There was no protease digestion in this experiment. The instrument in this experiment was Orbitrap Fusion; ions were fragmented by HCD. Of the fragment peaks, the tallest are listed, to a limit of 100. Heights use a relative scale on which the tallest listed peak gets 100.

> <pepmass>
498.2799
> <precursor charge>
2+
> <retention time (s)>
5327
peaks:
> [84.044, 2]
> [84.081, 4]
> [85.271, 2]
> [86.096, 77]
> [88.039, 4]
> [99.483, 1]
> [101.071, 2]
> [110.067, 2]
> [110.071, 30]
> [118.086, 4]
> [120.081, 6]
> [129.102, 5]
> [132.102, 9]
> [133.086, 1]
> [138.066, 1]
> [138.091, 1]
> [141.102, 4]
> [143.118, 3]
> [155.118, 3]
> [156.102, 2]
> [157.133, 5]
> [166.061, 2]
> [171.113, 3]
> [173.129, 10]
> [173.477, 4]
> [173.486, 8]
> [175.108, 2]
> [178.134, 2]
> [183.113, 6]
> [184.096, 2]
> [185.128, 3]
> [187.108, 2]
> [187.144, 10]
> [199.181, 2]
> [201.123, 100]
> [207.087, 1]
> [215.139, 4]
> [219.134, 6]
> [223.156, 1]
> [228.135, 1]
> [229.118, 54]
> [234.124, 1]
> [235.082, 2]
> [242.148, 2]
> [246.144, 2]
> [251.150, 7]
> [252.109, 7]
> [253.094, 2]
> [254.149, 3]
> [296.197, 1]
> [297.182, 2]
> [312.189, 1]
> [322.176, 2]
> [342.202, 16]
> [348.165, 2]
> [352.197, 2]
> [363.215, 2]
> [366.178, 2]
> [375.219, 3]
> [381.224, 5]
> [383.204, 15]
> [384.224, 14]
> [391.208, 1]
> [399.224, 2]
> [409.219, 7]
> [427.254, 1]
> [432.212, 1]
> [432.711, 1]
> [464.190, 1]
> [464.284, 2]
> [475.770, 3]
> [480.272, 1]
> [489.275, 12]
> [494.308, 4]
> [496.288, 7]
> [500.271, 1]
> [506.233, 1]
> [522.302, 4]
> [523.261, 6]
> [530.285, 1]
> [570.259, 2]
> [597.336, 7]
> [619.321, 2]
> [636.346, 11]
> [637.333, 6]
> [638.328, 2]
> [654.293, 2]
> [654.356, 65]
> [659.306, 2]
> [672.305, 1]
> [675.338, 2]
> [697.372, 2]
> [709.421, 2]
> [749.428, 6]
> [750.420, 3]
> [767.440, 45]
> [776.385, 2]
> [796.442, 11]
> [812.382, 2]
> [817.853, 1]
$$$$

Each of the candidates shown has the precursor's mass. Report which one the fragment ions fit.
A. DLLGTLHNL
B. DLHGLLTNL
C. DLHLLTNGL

Answer: A

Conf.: firm
Peak labels: 86.10 = immonium L/I | 88.04 = a1 | 110.07 = immonium H | 132.10 = y1 | 143.12 = int. LG-CO | 171.11 = int. LG | 187.14 = int. TL-CO | 201.12 = a2 | 215.14 = int. TL | 223.16 = int. LH-CO | 228.14 = y2-H2O | 229.12 = b2 | 246.14 = y2 | 251.15 = int. LH | 252.11 = int. HN | 342.20 = b3 | 352.20 = int. TLH | 366.18 = y3-NH3 | 375.22 = y7-H2O++ | 383.20 = y3 | 384.22 = y7++ | 399.22 = b4 | 409.22 = int. GTLH | 489.28 = prec-H2O++ | 496.29 = y4 | 500.27 = b5 | 597.34 = y5 | 636.35 = y6-H2O | 637.33 = y6-NH3 | 654.36 = y6 | 749.43 = y7-H2O | 750.42 = b7 | 767.44 = y7
Further peaks fit a co-eluting peptide: ALLETM(ox)FGV (2+), giving 118.09 = y1 | 175.11 = y2 | 185.13 = b2 | 322.18 = y3 | 427.25 = b4 | 570.26 = y5 | 675.34 = b6 | 812.38 = y7